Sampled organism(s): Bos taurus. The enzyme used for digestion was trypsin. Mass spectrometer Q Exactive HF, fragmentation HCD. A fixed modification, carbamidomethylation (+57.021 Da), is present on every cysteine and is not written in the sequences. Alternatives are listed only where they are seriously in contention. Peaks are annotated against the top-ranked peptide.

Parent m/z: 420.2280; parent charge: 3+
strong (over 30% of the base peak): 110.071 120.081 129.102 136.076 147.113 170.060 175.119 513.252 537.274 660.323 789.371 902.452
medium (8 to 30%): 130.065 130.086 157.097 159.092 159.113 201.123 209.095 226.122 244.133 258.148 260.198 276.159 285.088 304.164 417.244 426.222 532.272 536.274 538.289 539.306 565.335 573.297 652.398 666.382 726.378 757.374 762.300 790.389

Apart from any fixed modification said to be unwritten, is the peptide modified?
Nope.

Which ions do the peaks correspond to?
y1 +R = 175.119; y2 +E = 304.164; y3 +I = 417.244; y4 +D = 532.272; y5 +Q = 660.323; y6 +E = 789.371; y7 +L = 902.452; y9^2 +DK = 573.297; a2 = 201.123

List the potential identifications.
IDKLEQDIER
Confidence: near certain, 99%

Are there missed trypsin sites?
Missed cleavage count: 1; located after K3.

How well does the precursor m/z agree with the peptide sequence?
The calculated value is m/z 420.2261, and the resulting error is +4.5 ppm.

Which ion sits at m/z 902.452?
It is y7 at m/z 902.452: the last 7 residues (LEQDIER), charge 1+.